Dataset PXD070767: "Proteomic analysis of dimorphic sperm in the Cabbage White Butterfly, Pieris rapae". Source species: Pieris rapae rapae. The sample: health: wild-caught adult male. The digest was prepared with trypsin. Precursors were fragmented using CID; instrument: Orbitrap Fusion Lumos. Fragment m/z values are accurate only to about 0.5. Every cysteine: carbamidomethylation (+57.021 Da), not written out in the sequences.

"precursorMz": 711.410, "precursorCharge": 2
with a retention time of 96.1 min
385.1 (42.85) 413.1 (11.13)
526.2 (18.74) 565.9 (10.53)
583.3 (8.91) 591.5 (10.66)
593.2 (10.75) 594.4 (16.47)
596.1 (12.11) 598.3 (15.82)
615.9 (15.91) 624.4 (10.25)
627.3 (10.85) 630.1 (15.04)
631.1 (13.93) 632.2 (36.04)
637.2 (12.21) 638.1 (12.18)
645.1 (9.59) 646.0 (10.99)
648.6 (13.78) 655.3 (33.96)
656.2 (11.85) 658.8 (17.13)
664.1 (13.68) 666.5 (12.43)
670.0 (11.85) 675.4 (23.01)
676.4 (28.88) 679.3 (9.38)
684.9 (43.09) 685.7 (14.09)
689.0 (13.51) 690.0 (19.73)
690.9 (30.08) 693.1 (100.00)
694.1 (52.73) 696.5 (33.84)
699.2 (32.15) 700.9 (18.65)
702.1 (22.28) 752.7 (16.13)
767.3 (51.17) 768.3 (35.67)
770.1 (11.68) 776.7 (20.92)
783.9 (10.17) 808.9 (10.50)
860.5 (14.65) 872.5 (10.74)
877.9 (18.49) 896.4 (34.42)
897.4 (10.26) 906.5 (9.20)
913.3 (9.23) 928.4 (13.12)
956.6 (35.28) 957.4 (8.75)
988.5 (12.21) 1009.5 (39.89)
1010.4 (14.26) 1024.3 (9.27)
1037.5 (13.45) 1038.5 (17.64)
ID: IADILEPWVPIR
P(correct): 0.90
Alternative assignments: n/a
Molecular formula: C68H108N16O17
Explained intensity: 23%
Cleavages seen: 4 of 11
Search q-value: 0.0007
Measured neutral mass: 1420.805 Da
Residues whose order the peaks leave open: I1-I4, P7-V9, P10-R12
Annotated peaks: 385.1: y3 | 413.1: b4 | 526.2: b5 | 637.2: b6-H2O | 655.3: b6 | 656.2: b6 13C | 767.3: y6 | 896.4: y7 | 897.4: y7 13C | 1009.5: y8 | 1010.4: y8 13C | 1037.5: b9